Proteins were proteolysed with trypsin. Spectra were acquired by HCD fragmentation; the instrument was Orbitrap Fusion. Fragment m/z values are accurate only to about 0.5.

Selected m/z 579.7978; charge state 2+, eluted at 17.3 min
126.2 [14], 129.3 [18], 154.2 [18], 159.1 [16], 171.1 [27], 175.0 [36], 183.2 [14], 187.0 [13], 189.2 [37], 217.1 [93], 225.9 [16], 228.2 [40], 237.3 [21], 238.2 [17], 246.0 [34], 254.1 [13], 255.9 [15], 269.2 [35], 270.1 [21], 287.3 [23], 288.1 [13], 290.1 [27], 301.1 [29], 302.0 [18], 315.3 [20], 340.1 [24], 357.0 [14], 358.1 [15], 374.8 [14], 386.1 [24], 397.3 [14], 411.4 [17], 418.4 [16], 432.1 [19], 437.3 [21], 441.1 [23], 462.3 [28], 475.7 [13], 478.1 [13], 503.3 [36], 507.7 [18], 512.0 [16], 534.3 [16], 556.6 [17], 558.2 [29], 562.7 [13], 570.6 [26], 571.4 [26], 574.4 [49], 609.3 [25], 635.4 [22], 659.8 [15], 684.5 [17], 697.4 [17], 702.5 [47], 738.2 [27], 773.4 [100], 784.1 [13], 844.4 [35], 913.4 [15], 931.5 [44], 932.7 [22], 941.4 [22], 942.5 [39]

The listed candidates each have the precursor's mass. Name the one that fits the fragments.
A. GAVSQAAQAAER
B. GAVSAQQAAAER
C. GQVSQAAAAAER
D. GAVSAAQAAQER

Best fit: D
Matches (b and y ions) = 9 for A, 10 for B, 6 for C and 12 for D.

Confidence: high, 99%
Explained peaks: 175.0 = y1; 228.2 = b3; 287.3 = a4 or y2-NH3; 315.3 = b4; 386.1 = b5; 432.1 = y3; 503.3 = y4; 574.4 = y5; 702.5 = y6; 773.4 = y7; 844.4 = y8; 913.4 = y9-H2O; 931.5 = y9; 932.7 = y9 isotope